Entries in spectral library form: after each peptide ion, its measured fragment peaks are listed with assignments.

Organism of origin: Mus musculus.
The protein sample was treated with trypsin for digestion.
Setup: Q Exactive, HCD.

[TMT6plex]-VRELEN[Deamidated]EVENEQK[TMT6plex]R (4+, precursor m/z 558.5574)
102.055 ... 233 [imm(E)]
110.072 ... 46
112.087 ... 72 [imm(R-NH3)]
114.092 ... 43
115.087 ... 60
116.071 ... 40
142.086 ... 51
144.102 ... 33
148.060 ... 21
158.092 ... 55 [y1-NH3]
158.117 ... 230
175.119 ... 406 [y1]
175.156 ... 31
176.160 ... 47
183.113 ... 39
186.076 ... 73
188.128 ... 152
188.160 ... 46
199.071 ... 52
201.123 ... 60 [int EV-CO]
215.139 ... 35
226.082 ... 35 [int EN-H2O]
229.118 ... 33 [int EV]
230.170 ... 597 [tag ion]
243.173 ... 125 [b2(2+)]
244.093 ... 49 [int EN]
245.077 ... 56 [int EN[Deamidated]]
252.179 ... 39
279.677 ... 22
293.697 ... 138
299.182 ... 34 [b3-NH3(2+)]
301.244 ... 53 [a1]
307.694 ... 138 [b3(2+)]
316.701 ... 42
329.172 ... 31
329.238 ... 89 [b1]
330.721 ... 162 [y3(2+)]
341.211 ... 77
343.209 ... 57
350.239 ... 39
364.237 ... 73 [b4(2+)]
373.195 ... 73
373.241 ... 78
373.761 ... 62
375.248 ... 54
376.275 ... 75
400.281 ... 37
414.760 ... 155
428.757 ... 227 [b5(2+)]
437.269 ... 67
437.763 ... 447
443.318 ... 36
443.750 ... 42 [y5-NH3(2+)]
444.266 ... 44
450.279 ... 194
452.264 ... 220 [y5(2+)]
459.278 ... 35
462.275 ... 143
468.312 ... 102 [b2-NH3]
472.346 ... 38
477.266 ... 38 [b6-H2O(2+)]
486.271 ... 999 [b6(2+)]
515.350 ... 74 [y2-NH3]
516.785 ... 80 [y6(2+)]
519.789 ... 51
537.959 ... 360
541.360 ... 181
550.791 ... 183 [b7(2+)]
560.317 ... 201
566.319 ... 172 [y7(2+)]
569.361 ... 70
574.302 ... 79
597.355 ... 313 [b3-NH3]
600.326 ... 75 [b8(2+)]
617.334 ... 57
621.835 ... 168 [y8-H2O(2+)]
630.342 ... 38
630.840 ... 544 [y8(2+)]
643.409 ... 40 [y3-NH3]
643.830 ... 59
664.389 ... 36
664.848 ... 64 [b9(2+)]
665.347 ... 94 [b9(2+) iso1]
673.337 ... 41
679.839 ... 64 [y9-NH3(2+)]
686.693 ... 34
688.356 ... 129 [y9(2+)]
689.327 ... 192
692.365 ... 75
710.441 ... 85 [b4-NH3]
721.871 ... 32 [b10(2+)]
728.377 ... 44
752.879 ... 37 [y10(2+)]
760.401 ... 90
814.412 ... 37
839.487 ... 21 [b5-NH3]
856.512 ... 21 [b5]
1100.582 ... 37 [b7]
1103.550 ... 46
1105.560 ... 66
How sure: 0.99

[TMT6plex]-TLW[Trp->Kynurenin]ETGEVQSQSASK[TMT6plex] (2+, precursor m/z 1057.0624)
100.104 ... 20
110.072 ... 357
115.087 ... 19
146.060 ... 50
155.093 ... 45
167.081 ... 20
167.092 ... 17
173.149 ... 88
174.055 ... 24
175.119 ... 29
175.156 ... 59
176.160 ... 110
186.153 ... 28
188.160 ... 121
199.072 ... 23
199.108 ... 48
202.050 ... 28
207.077 ... 16
227.103 ... 64
229.166 ... 21
230.158 ... 16
230.170 ... 999 [tag ion]
236.103 ... 20
248.180 ... 16
255.145 ... 18
259.197 ... 22
272.172 ... 58
287.191 ... 103
289.207 ... 46
292.141 ... 17
303.223 ... 169 [a1]
309.166 ... 19
313.207 ... 63
313.244 ... 45
316.141 ... 80
317.202 ... 112
331.217 ... 480 [b1]
344.136 ... 19
356.135 ... 21
361.162 ... 25
376.276 ... 266 [y1]
385.255 ... 74
400.275 ... 24
416.307 ... 95 [a2]
426.291 ... 57 [b2-H2O]
443.318 ... 26
444.302 ... 190 [b2]
452.269 ... 110
461.328 ... 349
463.307 ... 261 [y2]
480.265 ... 61
482.272 ... 18
523.308 ... 21
534.345 ... 141 [y3]
568.298 ... 19
577.281 ... 16
595.292 ... 659
600.766 ... 15
611.349 ... 22
621.377 ... 211 [y4]
634.376 ... 252 [b3]
636.728 ... 15
693.340 ... 18
732.414 ... 24 [y5-NH3]
735.425 ... 84 [a4]
749.434 ... 74 [y5]
751.386 ... 20
763.418 ... 236 [b4]
779.376 ... 79
797.403 ... 18
806.260 ... 15
831.389 ... 22
833.392 ... 17
836.467 ... 227 [y6]
840.179 ... 16
848.396 ... 102
864.465 ... 89 [b5]
921.487 ... 65 [b6]
946.520 ... 46 [y7-H2O]
947.499 ... 66 [y7-NH3]
964.526 ... 82 [y7]
1022.536 ... 53 [a7]
1032.511 ... 19 [b7-H2O]
1048.054 ... 48 [prec-H2O(2+)]
1050.532 ... 235 [b7]
1063.594 ... 57 [y8]
1120.538 ... 15
1122.600 ... 16
1149.593 ... 66 [b8]
1249.653 ... 72 [y10]
1277.647 ... 27 [b9]
1302.621 ... 81
1304.620 ... 25
1350.703 ... 73 [y11]
1455.084 ... 16
1479.742 ... 63 [y12]
1599.748 ... 18
1956.000 ... 16
1956.981 ... 52
1958.986 ... 18
How sure: 0.90

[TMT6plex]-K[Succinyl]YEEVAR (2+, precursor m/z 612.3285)
101.071 ... 35
102.055 ... 114 [imm(E)]
110.072 ... 130
112.087 ... 93 [imm(R-NH3)]
114.067 ... 62
114.092 ... 41
115.087 ... 65
116.071 ... 114
136.076 ... 97 [imm(Y)]
144.102 ... 36
157.109 ... 44 [y1-H2O]
157.133 ... 33
158.093 ... 172 [y1-NH3]
158.118 ... 194
173.150 ... 58
175.119 ... 647 [y1]
175.157 ... 41
176.160 ... 67
186.076 ... 99
186.153 ... 74
188.128 ... 89
188.160 ... 100
229.130 ... 80 [y2-NH3]
229.166 ... 41
230.170 ... 999 [tag ion]
247.197 ... 42
262.151 ... 46
268.141 ... 44
269.124 ... 36
286.151 ... 63
293.113 ... 48
293.185 ... 461
302.196 ... 32
321.184 ... 51
321.687 ... 895
328.695 ... 64
331.218 ... 116
345.225 ... 134 [y3]
359.213 ... 226
365.238 ... 51
375.249 ... 45
376.276 ... 398
378.229 ... 295
393.233 ... 61
422.156 ... 33
447.313 ... 110
449.741 ... 45
458.282 ... 228 [b1]
460.260 ... 96
474.268 ... 104 [y4]
487.299 ... 293
488.256 ... 268
494.281 ... 34
498.272 ... 170
507.253 ... 31
522.277 ... 90
534.347 ... 188
562.320 ... 180
571.292 ... 34
591.331 ... 43
592.352 ... 58
604.321 ... 70 [b2-NH3]
604.830 ... 44
607.328 ... 34
621.344 ... 132 [b2]
623.324 ... 44
635.325 ... 63
642.327 ... 33
649.372 ... 91
651.318 ... 62
670.360 ... 52
703.373 ... 39
722.354 ... 38
738.351 ... 269
739.420 ... 52
750.388 ... 182 [b3]
764.399 ... 97
766.373 ... 38 [y6]
779.413 ... 38
809.387 ... 174
851.426 ... 66
868.467 ... 55
869.409 ... 53
879.430 ... 268 [b4]
922.470 ... 34
950.499 ... 33 [a5]
965.506 ... 31
966.506 ... 42
968.512 ... 82
978.496 ... 56 [b5]
995.480 ... 38
997.504 ... 42
1048.493 ... 47
1049.502 ... 50
1050.506 ... 91
1065.523 ... 83
1066.521 ... 163
1067.523 ... 175
1068.531 ... 284
1069.535 ... 294
How sure: 0.90

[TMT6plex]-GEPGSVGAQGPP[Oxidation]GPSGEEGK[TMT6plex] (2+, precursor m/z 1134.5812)
108.774 ... 30
109.119 ... 30
123.429 ... 29
133.315 ... 31
144.380 ... 31
155.082 ... 49 [int PG]
164.200 ... 32
186.153 ... 132
188.160 ... 52
209.089 ... 28
224.103 ... 54 [int PGS-H2O]
230.170 ... 786 [tag ion]
242.112 ... 35 [int PGS]
259.197 ... 79 [a1]
259.211 ... 33
287.177 ... 33
287.191 ... 263 [b1]
311.767 ... 38
332.736 ... 40
369.047 ... 44
376.276 ... 150 [y1]
387.237 ... 36
388.240 ... 647 [a2]
415.231 ... 33
416.235 ... 999 [b2]
433.297 ... 576 [y2]
486.266 ... 40
498.970 ... 34
510.235 ... 39
513.289 ... 53 [b3]
562.340 ... 393 [y3]
563.294 ... 44
570.310 ... 130 [b4]
600.309 ... 40 [y10(2+)]
600.812 ... 135
629.347 ... 224 [a5]
639.332 ... 79 [b5-H2O]
657.341 ... 371 [b5]
691.383 ... 40 [y4]
728.414 ... 191 [a6]
738.398 ... 42 [b6-H2O]
748.404 ... 194 [y5]
756.408 ... 163 [b6]
812.195 ... 43
813.430 ... 290 [b7]
856.474 ... 68 [a8]
884.471 ... 222 [b8]
886.915 ... 171
932.487 ... 206 [y7]
989.512 ... 215 [y8]
1012.523 ... 177 [b9]
1013.531 ... 182 [b9 iso1]
1039.532 ... 56
1069.545 ... 171 [b10]
1085.545 ... 40
1102.559 ... 311 [y9]
1126.071 ... 72 [prec-NH3(2+)]
1199.604 ... 225 [y10]
1239.630 ... 42
1256.632 ... 251 [y11]
1368.666 ... 49
1407.712 ... 48
1512.739 ... 53 [y14]
2008.364 ... 49
How sure: 0.90